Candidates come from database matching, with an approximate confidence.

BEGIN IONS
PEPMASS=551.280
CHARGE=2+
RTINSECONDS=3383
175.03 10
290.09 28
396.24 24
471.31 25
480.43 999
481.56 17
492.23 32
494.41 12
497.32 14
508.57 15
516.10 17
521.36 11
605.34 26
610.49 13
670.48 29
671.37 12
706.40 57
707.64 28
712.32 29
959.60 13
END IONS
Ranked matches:
#1 AAPGVTISDDR, probability 99%
PTMs: none; Monoisotopic mass: 1100.5462 Da; Bonds covered: 5 of 10; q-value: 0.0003; Precursor neutral mass: 1100.545 Da; Order not fixed by the main ion series: P3-V5, S8-D9, D10-R11
Peak identities: y2 (290.09), b5 (396.24), y9-H2O 2+ (471.31), y9 2+ (480.43), y4 (492.23), b6 (497.32), y5 (605.34), b7 (610.49), y6 (706.40)

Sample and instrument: Species in the dataset: Triticum aestivum and [Pennisetum] glaucum subsp. monodii. Comparative physiological and proteomic study of drought stress responses in drought-tolerant and susceptible genotypes of pearl millet (843-22B, ICTP8203) and wheat (White Fife, TRI 5630). Roots, leaves and seeds were collected from well-watered control and drought-stressed plants with four biological replicates per condition to define stay-green and senescence proteome signatures. SDS/phenol protein extraction, SDS-PAGE pre-fractionation, in-gel trypsin digestion; 1 µg peptides on EASY-Spray C18 50 cm column, 90 min gradient, nESI-MS/MS on LTQ Orbitrap Elite, top-20 CID data-dependent acquisition; NSAF label-free quantification. Sample details: extract: total protein, SDS-PAGE pre-fractionated, in-gel tryptic digest. The digest was prepared with trypsin. MS/MS on LTQ Orbitrap Elite, fragmentation by CID. Fragments were measured at unit resolution, so match them within 0.5 m/z.